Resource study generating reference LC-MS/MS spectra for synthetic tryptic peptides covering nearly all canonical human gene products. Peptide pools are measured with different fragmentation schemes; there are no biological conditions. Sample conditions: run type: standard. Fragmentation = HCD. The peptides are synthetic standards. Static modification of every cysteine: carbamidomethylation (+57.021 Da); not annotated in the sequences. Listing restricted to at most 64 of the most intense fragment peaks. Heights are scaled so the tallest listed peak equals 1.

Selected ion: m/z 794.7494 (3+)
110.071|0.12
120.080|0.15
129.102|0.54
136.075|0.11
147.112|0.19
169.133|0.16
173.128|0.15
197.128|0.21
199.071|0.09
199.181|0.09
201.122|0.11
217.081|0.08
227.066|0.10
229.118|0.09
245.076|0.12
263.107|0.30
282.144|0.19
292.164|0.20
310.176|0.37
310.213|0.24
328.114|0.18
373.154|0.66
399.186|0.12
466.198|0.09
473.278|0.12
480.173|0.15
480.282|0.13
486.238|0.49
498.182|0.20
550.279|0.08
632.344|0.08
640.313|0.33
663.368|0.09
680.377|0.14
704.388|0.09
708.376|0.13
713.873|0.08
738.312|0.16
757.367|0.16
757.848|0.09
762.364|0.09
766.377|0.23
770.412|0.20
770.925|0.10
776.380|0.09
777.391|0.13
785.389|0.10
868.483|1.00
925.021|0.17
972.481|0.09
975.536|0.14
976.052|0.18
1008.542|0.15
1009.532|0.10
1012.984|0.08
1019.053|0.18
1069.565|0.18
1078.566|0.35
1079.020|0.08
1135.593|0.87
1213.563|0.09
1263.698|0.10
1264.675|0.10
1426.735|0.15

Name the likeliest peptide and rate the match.
EDTSTLPVIYKPSKDVWFTR, probability 99%

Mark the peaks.
708.38: y5, 1135.59: y9, 1263.70: y10, 632.34: y10^2+, 1426.74: y11, 713.87: y11^2+, 770.41: y12^2+, 868.48: y14^2+, 925.02: y15^2+, 975.54: y16^2+, 1019.05: y17^2+, 1069.57: y18^2+, 245.08: b2, 227.07: b2-H2O, 328.11: b3-H2O, 217.08: a2, 310.21: internal LPV, 120.08: Imm-F, 136.08: Imm-Y

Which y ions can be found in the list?
y5, y9, y10, y11, y12, y14, y15, y16, y17 and y18.

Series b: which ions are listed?
b2.

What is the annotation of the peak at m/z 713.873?
m/z 713.873 is labelled y11^2+, which refers to the last 11 residues (YKPSKDVWFTR), charge 2+.

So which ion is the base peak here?
m/z 868.483 is identified as y14^2+, representing the last 14 residues (PVIYKPSKDVWFTR), charge 2+.